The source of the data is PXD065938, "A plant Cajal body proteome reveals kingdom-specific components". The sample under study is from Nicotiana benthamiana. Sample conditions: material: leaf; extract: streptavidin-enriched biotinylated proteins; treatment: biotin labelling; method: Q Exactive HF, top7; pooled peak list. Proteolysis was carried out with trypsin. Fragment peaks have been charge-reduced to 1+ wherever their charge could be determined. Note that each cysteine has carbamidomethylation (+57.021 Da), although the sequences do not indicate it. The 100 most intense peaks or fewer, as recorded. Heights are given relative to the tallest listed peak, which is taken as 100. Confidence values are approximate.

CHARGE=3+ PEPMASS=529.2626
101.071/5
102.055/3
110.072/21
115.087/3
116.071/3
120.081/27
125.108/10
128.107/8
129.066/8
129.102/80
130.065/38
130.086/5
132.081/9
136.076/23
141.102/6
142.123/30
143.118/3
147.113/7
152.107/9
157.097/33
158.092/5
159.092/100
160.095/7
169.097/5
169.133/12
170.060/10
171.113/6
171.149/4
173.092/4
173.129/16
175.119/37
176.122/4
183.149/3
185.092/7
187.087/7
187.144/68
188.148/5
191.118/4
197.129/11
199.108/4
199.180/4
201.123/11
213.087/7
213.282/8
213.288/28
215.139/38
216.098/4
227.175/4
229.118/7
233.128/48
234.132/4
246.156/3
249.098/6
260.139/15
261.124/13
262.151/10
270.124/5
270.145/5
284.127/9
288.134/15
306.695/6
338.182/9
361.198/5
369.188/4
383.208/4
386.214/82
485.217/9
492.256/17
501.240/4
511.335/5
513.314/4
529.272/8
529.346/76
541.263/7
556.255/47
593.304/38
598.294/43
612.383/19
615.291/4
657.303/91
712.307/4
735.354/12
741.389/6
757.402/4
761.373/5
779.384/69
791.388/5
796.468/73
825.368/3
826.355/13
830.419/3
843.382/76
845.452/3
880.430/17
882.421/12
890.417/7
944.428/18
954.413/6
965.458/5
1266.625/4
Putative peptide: GVVTSIM[+15.9949]FHPDPNR, probability 99%
Mods: oxidation on M7 | Formula: C69H108N20O21S | Calculated monoisotopic mass: 1584.7719 Da | Mass error: -3.7 ppm | Explained intensity: 27% | Backbone bonds with an ion: 8 of 13 | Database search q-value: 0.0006 | Order taken from the database: G1-V2, V3-T4, S5-M7, P12-N13
Annotation: 110.07 -> Imm-H; 120.08 -> Imm-F; 129.10 -> a2; 157.10 -> b2; 158.09 -> y1-NH3; 175.12 -> y1; 176.12 -> y1 isotope; 369.19 -> y3-NH3; 386.21 -> y3; 501.24 -> y4; 598.29 -> y5; 615.29 -> y10^2+; 657.30 -> y11-NH3^2+; 735.35 -> y6; 882.42 -> y7; 965.46 -> y8-CH4SO; 1266.63 -> y11-CH4SO